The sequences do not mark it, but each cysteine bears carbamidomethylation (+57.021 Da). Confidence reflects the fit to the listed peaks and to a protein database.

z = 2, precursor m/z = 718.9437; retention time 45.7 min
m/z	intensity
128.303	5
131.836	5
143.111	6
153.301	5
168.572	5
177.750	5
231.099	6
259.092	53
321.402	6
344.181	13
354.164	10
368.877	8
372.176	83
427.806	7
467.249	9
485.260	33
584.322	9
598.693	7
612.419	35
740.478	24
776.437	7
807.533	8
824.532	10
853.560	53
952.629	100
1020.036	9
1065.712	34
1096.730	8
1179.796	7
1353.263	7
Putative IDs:
1. (+42.01)-TDLIVIQPLVRK | favoured
What each peak is: {"952.63": "y(8)", "372.18": "b(3)", "259.09": "b(2)", "853.56": "y(7)", "612.42": "y(5)", "1065.71": "y(9)", "485.26": "b(4)", "740.48": "y(6)", "344.18": "a(3)", "354.16": "b(3)-H2O", "467.25": "b(4)-H2O", "584.32": "b(5)", "231.10": "a(2)"}

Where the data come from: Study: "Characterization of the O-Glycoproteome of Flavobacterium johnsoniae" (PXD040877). Taxonomy: Flavobacterium johnsoniae UW101. Recorded for this sample: strain: UW101; extract: SDS-PAGE gel bands, trypsin digest. The digestion used trypsin. Instrument for these spectra: Orbitrap Fusion Lumos.